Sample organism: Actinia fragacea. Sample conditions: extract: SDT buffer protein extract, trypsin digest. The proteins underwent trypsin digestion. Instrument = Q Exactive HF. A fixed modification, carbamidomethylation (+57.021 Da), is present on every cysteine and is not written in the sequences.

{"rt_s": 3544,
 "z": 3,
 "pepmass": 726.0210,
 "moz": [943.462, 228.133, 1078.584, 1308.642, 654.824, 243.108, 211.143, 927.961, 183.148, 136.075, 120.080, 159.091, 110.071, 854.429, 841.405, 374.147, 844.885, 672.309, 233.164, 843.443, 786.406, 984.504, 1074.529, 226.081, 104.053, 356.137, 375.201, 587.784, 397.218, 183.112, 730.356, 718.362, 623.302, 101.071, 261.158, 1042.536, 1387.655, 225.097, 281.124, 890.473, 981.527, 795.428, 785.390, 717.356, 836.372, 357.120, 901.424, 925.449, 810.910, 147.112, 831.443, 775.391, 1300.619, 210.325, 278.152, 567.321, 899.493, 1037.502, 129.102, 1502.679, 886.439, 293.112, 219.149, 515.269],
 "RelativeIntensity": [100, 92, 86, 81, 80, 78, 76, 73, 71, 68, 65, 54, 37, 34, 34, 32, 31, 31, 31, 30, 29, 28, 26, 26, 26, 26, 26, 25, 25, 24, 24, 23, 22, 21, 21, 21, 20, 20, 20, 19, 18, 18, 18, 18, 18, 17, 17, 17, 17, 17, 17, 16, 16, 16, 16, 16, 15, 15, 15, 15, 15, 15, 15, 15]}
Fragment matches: y1 at 147.112, y2 at 278.152, y5 at 672.309, y6 at 785.390, y7 at 886.439, y8 at 943.462, y9 at 1042.536, y12 at 1300.619, y13 at 1387.655, y14 at 1502.679, y15(2+) at 844.885, y16(2+) at 901.424, b3 at 228.133, b4 at 375.201, y1-H2O at 129.102, y8-H2O at 925.449, y15-NH3(2+) at 836.372, a2 at 101.071, immonium M at 104.053, immonium H at 110.071, immonium F at 120.080, immonium W at 159.091
Possible sequences:
1) GAVFLWDSGSNVGTIEQHMK | 0.99
PTMs: none
Calculated mass: 2175.0419 Da
Bonds covered: 13 of 19
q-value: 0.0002
Observed mass: 2175.041 Da
Cleavage: one end was not made by the enzyme